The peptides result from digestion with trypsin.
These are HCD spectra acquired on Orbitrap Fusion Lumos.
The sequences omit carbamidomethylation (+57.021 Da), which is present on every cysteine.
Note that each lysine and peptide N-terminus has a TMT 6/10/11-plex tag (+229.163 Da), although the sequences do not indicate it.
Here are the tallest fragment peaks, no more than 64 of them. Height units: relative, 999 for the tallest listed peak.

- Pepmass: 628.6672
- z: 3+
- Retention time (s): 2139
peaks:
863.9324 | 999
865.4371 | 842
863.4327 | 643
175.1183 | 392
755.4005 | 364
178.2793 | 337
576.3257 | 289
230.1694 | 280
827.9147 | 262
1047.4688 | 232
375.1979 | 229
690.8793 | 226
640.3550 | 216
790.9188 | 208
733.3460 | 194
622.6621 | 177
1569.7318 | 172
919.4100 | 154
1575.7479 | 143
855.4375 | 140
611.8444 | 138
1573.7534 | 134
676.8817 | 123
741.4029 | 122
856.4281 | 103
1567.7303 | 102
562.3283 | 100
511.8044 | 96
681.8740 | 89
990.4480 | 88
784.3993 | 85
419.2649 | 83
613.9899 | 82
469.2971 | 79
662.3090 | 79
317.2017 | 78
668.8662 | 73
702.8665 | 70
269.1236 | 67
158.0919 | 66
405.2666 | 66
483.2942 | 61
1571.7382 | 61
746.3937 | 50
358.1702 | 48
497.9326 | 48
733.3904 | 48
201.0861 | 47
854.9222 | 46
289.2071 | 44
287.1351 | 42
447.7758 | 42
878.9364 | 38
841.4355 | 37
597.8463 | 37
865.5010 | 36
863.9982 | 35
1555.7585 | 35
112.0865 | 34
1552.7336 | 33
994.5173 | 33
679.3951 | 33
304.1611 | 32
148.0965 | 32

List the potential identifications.
SYKGAGEAGTEAER
Confidence: confident
Other contenders: none in contention

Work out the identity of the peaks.
imm(R-17) 112.09
y1-17 158.09
y1 175.12
EA internal 201.09
whole tag 230.17
y2-17 287.14
a1 289.21
y2 304.16
b1 317.20
y3-17 358.17
y3 375.20
b3(2+) 419.26
b4(2+) 447.78
b5(2+) 483.29
b6(2+) 511.80
b7(2+) 576.33
b8(2+) 611.84
parent-18(3+) 622.66
b9(2+) 640.36
y6 662.31
b10-18(2+) 681.87
b10(2+) 690.88
y12(2+) 702.87
y7 733.35
b11-18(2+) 746.39
b11(2+) 755.40
y13(2+) 784.40
b12(2+) 790.92
b13(2+) 855.44
y9 919.41
y10 990.45
y11 1047.47